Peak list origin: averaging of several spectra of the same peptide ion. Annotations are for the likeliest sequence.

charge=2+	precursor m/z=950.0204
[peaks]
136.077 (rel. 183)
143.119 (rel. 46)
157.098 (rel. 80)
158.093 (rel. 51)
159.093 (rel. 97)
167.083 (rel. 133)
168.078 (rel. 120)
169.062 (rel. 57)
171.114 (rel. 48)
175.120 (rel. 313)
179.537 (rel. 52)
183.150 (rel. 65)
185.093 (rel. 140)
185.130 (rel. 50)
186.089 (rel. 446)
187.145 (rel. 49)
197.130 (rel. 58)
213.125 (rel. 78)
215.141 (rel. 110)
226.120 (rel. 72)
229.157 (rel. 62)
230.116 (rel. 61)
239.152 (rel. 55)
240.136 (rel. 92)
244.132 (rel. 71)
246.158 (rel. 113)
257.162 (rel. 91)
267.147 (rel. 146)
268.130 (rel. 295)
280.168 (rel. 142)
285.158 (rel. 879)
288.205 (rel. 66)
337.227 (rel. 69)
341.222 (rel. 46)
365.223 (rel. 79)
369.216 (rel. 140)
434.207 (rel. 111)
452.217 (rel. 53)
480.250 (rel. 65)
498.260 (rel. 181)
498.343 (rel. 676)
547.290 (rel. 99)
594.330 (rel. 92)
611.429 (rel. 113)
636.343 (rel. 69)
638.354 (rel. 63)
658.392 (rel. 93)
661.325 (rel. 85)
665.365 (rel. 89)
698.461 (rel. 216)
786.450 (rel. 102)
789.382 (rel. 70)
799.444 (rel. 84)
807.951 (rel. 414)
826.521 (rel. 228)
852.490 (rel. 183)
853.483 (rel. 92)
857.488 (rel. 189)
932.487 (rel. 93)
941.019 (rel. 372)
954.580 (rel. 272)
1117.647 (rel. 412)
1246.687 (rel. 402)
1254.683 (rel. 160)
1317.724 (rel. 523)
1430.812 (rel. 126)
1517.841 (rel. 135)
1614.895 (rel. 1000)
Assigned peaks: y1 +R (175.120) | y2 +L (288.205) | y4 +PL (498.343) | y5 +L (611.429) | y6 +S (698.461) | y7 +Q (826.521) | y8 +Q (954.580) | y9 +Y (1117.647) | y10 +E (1246.687) | y11 +A (1317.724) | y12 +L (1430.812) | y13 +S (1517.841) | y14 +P (1614.895) | y14^2+ (807.951) | y15^2+ +V (857.488) | b2 +QG (186.089) | b3 +V (285.158) | y14-17^2+ (799.444) | b2-18 (168.078) | b2-17 (169.062) | b3-18 (267.147) | b3-17 (268.130) | b5-17 (452.217) | b7-17 (636.343) | a2 (158.093) | a3 (257.162) | p-18^2+ (941.019) | int(GV) (157.098) | int(PS-18) (167.083) | int(PS) (185.093) | int(LA) (185.130) | int(VP) (197.130) | int(PSLA) (369.216) | int(PSLAE) (498.260) | int(PSLAEY) (661.325) | imm(Y) (136.077)
Putative peptide: QGVPSLAEYQQSLPLLR
Chance of being right: 0.99
Modifications: none | Calculated mass: 1898.0262 Da | Explained intensity: 76% | Bond coverage: 14 of 16 | Stretches of unproven order: Q1-G2, P14-L15

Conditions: The sample was taken from Escherichia coli. Precursors were fragmented using HCD.